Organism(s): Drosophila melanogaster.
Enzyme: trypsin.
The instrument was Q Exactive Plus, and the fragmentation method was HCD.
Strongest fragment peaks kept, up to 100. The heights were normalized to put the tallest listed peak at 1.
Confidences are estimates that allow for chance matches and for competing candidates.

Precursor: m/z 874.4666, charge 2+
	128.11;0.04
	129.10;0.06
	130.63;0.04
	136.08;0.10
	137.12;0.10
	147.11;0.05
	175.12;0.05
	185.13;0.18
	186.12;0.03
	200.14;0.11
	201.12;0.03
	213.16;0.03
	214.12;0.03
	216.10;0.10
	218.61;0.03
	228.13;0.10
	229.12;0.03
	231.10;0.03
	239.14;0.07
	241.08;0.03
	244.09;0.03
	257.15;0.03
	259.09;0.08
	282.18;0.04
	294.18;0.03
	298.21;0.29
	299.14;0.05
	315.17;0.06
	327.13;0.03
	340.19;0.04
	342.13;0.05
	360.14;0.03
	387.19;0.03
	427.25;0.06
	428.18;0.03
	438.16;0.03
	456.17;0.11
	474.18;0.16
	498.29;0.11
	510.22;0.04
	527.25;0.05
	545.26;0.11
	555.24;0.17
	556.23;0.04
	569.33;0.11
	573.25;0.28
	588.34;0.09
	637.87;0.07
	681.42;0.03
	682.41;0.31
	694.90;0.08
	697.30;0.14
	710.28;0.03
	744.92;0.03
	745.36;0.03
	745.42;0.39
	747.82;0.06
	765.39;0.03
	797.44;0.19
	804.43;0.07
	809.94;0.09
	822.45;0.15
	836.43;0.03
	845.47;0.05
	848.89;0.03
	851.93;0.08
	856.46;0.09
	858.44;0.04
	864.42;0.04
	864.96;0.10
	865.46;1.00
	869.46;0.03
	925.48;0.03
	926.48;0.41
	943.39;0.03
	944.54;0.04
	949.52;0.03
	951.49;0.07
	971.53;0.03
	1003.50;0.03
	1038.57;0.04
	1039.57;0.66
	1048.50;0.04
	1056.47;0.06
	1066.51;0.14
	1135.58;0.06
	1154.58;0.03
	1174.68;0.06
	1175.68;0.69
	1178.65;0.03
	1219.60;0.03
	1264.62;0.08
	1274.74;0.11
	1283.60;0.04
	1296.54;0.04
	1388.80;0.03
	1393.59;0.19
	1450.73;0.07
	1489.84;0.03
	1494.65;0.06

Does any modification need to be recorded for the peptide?
Yes, it bears a heavy SILAC label on K6 and a heavy SILAC label on R15.

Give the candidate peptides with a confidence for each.
EETNVK(+8)LEDLAAEIR(+10) - 99%

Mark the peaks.
185.13 (y1), 186.12 (int(NV-CO)), 201.12 (int(DL-CO)), 214.12 (int(NV)), 216.10 (int(TN)), 229.12 (int(DL)), 231.10 (a2), 241.08 (b2-H2O), 259.09 (b2), 298.21 (y2), 315.17 (int(TNV)), 342.13 (b3-H2O), 360.14 (b3), 427.25 (y3), 456.17 (b4-H2O), 474.18 (b4), 498.29 (y4), 545.26 (a5), 555.24 (b5-H2O), 569.33 (y5), 573.25 (b5), 588.34 (y10 2+), 637.87 (y11 2+), 682.41 (y6), 694.90 (y12 2+), 745.42 (y13 2+), 797.44 (y7), 804.43 (b7-H2O), 809.94 (y14 2+), 822.45 (b7), 865.46 (precursor-H2O 2+), 926.48 (y8), 951.49 (b8), 1039.57 (y9), 1048.50 (b9-H2O), 1066.51 (b9), 1175.68 (y10), 1274.74 (y11), 1388.80 (y12), 1450.73 (b13), 1489.84 (y13)